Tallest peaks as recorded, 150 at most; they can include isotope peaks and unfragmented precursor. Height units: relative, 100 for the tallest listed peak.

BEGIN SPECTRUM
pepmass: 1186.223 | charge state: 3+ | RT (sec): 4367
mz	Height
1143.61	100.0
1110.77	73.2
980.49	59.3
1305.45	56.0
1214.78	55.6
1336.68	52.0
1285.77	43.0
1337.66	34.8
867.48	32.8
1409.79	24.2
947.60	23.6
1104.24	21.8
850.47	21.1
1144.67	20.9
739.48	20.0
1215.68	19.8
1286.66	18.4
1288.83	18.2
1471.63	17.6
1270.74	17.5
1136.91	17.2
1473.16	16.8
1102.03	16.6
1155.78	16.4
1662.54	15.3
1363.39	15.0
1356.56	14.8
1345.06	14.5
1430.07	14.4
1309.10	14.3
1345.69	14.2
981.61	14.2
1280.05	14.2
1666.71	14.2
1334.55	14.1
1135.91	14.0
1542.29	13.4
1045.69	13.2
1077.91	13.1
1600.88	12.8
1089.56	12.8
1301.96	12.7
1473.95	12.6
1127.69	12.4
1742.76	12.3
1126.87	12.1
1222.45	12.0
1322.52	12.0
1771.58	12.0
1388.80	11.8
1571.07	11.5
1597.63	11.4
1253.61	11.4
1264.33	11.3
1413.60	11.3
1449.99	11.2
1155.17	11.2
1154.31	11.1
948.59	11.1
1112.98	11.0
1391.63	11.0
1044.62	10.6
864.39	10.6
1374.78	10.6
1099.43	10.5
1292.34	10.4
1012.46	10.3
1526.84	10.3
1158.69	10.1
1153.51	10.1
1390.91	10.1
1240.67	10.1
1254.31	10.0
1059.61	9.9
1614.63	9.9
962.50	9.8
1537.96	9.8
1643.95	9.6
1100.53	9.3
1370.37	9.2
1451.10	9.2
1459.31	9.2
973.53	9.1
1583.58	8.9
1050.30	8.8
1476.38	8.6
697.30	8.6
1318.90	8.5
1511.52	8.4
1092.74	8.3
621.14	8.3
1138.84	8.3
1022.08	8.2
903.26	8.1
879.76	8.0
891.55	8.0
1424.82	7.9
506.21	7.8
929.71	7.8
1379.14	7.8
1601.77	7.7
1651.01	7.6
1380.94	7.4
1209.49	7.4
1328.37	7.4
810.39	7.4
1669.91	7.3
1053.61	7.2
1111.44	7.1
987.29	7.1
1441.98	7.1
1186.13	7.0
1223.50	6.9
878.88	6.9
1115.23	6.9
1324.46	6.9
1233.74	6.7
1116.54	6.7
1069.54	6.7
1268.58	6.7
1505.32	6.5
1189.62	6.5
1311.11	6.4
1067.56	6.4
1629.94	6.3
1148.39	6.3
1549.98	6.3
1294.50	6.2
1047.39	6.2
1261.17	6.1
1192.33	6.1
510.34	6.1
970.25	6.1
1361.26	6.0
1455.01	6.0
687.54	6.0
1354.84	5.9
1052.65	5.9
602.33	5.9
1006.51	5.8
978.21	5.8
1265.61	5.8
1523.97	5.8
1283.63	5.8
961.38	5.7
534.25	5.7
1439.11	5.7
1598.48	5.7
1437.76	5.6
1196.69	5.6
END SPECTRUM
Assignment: KSPLTIC[Carbamidomethyl]FPEYPGSN[Deamidated]TYEDAAAYIQTQFESK
Estimated confidence: more likely than not
Alternative assignments: KSPLTIC[Carbamidomethyl]FPEYPGSNTYEDAAAYIQTQFESK selected as M+1, less likely
Measured neutral mass: 3555.647 Da
Peak assignments (first sequence):
y6 739.48
y7 867.48
y8 980.49
y9 1143.61
y10 1214.78
y11 1285.77
y12 1356.56
y13 1471.63
y14 1600.88
y20²⁺ 1110.77
y23²⁺ 1305.45
y24²⁺ 1379.14
y25²⁺ 1459.31
b8 947.60
b9 1044.62
b11 1336.68
b20²⁺ 1136.91
b24²⁺ 1345.69
b25²⁺ 1409.79
y7-NH3 850.47
y10-H2O 1196.69
b29²⁺ or y29-H2O²⁺ 1662.54
b8 isotope 948.59
y8 isotope 981.61
y9 isotope 1144.67
y10 isotope 1215.68
y11 isotope 1286.66
b11 isotope 1337.66
y14 isotope 1601.77

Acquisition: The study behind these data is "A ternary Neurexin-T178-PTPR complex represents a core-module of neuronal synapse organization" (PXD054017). Species listed for the study: Mus musculus and Rattus norvegicus. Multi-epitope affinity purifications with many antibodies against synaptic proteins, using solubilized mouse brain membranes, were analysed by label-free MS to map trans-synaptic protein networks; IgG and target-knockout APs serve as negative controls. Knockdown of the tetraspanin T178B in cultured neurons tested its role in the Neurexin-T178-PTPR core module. The sample: material: brain membrane fraction; treatment: affinity purification with anti-NXPH3; method: Orbitrap Elite, CID top10. Proteins were subjected to digestion with trypsin. Fragmented by CID. Low-resolution MS/MS; allow 0.5 m/z on fragment masses.